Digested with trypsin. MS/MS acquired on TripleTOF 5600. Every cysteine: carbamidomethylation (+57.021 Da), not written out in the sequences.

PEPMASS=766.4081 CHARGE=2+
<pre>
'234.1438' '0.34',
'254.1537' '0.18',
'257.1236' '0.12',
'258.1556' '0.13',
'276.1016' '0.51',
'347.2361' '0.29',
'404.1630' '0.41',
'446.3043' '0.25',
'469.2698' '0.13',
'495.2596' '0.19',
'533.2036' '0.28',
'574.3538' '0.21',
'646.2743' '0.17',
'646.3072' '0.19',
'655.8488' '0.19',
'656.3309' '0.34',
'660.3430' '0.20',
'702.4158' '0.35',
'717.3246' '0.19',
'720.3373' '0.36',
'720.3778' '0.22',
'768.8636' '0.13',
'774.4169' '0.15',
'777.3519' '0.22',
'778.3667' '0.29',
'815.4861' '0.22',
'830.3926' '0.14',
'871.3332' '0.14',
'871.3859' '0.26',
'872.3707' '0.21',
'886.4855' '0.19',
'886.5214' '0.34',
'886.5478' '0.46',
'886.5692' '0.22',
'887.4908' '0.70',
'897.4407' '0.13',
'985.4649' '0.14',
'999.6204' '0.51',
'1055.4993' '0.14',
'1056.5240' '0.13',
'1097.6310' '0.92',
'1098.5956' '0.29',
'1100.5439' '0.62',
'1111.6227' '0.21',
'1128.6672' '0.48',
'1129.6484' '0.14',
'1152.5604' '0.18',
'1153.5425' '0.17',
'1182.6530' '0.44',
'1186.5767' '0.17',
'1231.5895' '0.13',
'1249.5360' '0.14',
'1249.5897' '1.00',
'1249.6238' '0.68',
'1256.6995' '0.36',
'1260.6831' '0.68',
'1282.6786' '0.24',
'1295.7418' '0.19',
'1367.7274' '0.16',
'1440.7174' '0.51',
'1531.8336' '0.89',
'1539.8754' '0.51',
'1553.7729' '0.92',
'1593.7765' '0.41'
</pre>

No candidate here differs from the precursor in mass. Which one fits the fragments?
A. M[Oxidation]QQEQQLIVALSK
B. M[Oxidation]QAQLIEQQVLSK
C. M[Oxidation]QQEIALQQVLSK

The answer is M[Oxidation]QQEIALQQVLSK, option C.

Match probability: 99%
Peak annotations:
276.1016	b2
999.6204	y9
1128.6672	y10
886.5478	y8
404.1630	b3
1256.6995	y11
702.4158	y6
234.1438	y2
533.2036	b4
446.3043	y4
815.4861	y7
574.3538	y5
1111.6227	y10-NH3
717.3246	b6
646.2743	b5
1367.7274	y12-NH3
830.3926	b7